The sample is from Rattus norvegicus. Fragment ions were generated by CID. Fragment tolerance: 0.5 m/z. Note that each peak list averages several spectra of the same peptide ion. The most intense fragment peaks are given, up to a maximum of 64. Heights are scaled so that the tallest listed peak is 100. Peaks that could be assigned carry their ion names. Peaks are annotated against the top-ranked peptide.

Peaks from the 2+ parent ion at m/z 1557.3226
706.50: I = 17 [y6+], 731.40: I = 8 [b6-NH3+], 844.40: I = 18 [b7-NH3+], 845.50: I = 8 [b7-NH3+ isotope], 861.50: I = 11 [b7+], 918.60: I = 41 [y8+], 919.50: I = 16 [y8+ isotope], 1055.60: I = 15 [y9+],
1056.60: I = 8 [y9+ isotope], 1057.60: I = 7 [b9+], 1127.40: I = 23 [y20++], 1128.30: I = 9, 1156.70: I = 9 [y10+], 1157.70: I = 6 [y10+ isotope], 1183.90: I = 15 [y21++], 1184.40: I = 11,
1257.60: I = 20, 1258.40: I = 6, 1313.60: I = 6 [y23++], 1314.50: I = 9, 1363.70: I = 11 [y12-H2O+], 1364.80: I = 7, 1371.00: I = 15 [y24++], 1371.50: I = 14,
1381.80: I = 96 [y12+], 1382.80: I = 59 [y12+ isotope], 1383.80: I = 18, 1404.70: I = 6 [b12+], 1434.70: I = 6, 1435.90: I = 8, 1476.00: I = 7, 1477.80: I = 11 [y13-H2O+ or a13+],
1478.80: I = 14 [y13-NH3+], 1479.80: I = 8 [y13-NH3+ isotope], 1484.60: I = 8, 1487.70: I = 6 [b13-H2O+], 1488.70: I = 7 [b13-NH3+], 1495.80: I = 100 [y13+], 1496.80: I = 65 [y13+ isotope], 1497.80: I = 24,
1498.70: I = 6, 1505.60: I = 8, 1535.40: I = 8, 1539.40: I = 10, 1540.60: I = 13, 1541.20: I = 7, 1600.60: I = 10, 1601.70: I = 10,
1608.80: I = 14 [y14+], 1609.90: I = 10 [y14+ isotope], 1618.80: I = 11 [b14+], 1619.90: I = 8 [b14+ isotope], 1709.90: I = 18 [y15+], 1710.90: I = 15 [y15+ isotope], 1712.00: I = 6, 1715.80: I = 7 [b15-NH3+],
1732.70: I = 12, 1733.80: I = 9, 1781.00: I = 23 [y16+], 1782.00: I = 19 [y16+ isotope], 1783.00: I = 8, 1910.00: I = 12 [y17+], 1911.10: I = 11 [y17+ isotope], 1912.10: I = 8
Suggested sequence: MLENIFLPVFEATINPQTHPDLSVFLK
Chance of being right: 99%
Competing matches: n/a
Explained intensity: 74%; Bond coverage: 15 of 26; Taxon: Rattus norvegicus; Order taken from the database: M1-E3, I5-F6, P8-V9, P16-Q17, P20-D21, L22-K27